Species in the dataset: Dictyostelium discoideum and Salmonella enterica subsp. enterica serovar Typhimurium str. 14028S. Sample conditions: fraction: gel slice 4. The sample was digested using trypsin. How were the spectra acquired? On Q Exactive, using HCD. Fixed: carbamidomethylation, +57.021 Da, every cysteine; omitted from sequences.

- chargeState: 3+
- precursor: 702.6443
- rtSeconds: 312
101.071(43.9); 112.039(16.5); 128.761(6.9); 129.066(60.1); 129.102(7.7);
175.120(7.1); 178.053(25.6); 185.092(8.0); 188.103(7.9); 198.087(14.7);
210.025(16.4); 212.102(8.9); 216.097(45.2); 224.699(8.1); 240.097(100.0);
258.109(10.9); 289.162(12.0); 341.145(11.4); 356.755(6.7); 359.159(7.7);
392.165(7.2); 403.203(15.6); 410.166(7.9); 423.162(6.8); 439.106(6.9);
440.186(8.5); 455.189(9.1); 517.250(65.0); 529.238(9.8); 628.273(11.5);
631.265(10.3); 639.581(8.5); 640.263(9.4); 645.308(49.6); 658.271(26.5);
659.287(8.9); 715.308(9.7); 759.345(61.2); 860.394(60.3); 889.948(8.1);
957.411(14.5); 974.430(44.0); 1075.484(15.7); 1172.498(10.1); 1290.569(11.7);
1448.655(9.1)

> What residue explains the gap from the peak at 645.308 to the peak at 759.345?
Measured gap 114.037 versus residue mass 114.043: a match to asparagine (N).

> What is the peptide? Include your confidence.
[Acetyl]-SQTNNAGTTNTNTNQNNNR - 99%

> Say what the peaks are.
  101.071 imm Q
  129.066 int(AG)
  175.120 y1
  188.103 int(TN-CO)
  198.087 int(TN-H2O)
  216.097 int(TN)
  240.097 b2-H2O
  258.109 b2
  289.162 y2
  341.145 b3-H2O
  359.159 b3
  403.203 y3
  455.189 b4-H2O
  517.250 y4
  529.238 y9-H2O^2+
  628.273 y5-NH3
  640.263 b6-H2O
  645.308 y5
  658.271 b6
  715.308 b7
  759.345 y6
  860.394 y7
  957.411 y8-NH3
  974.430 y8
  1075.484 y9
  1172.498 y10-NH3
  1290.569 y11
  1448.655 y13

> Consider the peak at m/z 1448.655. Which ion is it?
The identity of the m/z 1448.655 peak is y13: the last 13 residues (GTTNTNTNQNNNR), charge 1+.